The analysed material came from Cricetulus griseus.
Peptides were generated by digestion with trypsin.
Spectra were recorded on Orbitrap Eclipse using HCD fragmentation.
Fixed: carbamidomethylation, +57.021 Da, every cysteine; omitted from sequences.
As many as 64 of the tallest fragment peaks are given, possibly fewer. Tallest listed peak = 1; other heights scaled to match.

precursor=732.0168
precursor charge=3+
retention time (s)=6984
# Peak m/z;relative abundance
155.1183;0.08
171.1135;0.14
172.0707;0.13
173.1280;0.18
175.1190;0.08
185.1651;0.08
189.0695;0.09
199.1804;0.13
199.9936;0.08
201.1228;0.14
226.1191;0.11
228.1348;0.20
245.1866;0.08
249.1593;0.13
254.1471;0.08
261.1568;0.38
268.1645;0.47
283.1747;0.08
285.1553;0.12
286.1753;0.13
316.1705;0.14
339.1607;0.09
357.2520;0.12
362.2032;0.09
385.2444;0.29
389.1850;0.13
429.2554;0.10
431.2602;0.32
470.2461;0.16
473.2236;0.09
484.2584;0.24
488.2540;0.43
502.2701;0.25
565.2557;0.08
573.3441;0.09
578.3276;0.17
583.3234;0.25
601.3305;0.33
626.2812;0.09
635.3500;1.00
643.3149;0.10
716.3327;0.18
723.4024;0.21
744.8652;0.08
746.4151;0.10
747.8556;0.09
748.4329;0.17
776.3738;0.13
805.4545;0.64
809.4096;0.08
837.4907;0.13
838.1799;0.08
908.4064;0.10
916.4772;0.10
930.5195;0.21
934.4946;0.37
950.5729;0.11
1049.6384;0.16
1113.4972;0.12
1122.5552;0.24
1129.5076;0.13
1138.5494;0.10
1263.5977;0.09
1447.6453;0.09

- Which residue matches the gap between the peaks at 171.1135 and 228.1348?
  Peak-to-peak difference 57.0213; matches glycine (G), residue mass 57.0215.

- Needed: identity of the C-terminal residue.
  K (lysine).

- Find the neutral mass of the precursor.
  2193.029 Da, i.e. (m/z − 1.00728) × 3.

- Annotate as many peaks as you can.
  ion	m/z
y2	261.1568
y4	431.2602
y5	578.3276
y6	635.3500
y7	748.4329
y8	805.4545
y9	934.4946
y11	1122.5552
y15 2+	747.8556
y16 2+	776.3738
b2	171.1135
b3	228.1348
b7	643.3149
b13	1129.5076
y9-H2O	916.4772
int. GPA	226.1191
int. LGP	268.1645
int. GNL	285.1553

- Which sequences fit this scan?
  GIGMGNLGPAGM[+15.9949]GMEGIGFGINK
Est. probability: 95%